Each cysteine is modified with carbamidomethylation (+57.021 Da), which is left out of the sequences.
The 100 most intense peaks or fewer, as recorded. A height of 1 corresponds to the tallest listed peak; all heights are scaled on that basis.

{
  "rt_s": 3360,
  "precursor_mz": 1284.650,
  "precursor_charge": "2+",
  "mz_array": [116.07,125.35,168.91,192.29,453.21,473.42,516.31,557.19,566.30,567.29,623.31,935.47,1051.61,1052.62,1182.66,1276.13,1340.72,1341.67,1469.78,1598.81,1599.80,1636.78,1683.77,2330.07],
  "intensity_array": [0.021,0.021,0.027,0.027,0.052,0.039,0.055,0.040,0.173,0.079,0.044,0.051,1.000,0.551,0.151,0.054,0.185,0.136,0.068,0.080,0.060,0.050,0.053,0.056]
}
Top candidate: Q[+0.9840]LNNLADSIEEGTMPPELVEVIR
Match confidence: 0.50
Next best: QLNN[+0.9840]LADSIEEGTMPPELVEVIR 0.20; QLN[+0.9840]NLADSIEEGTMPPELVEVIR 0.10; QLNNLADSIEEGTMPPELVEVIR with an M+1 precursor 0.05
Protein match: Guanine nucleotide-binding protein G(t) subunit alpha-2 (GNAT2, P19087); Taxon: Homo sapiens
Explained peaks (best match):
ion	m/z
y4+	516.31
y9+	1051.61
y10+	1182.66
y12+	1340.72
y13+	1469.78
y14+	1598.81
b4-H2O+	453.21
b5-H2O+	566.30
p-NH3++	1276.13
y9+ isotope	1052.62
y14+ isotope	1599.80

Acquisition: The sample originates from Homo sapiens. Proteins were proteolysed with trypsin. The spectra were recorded with HCD fragmentation.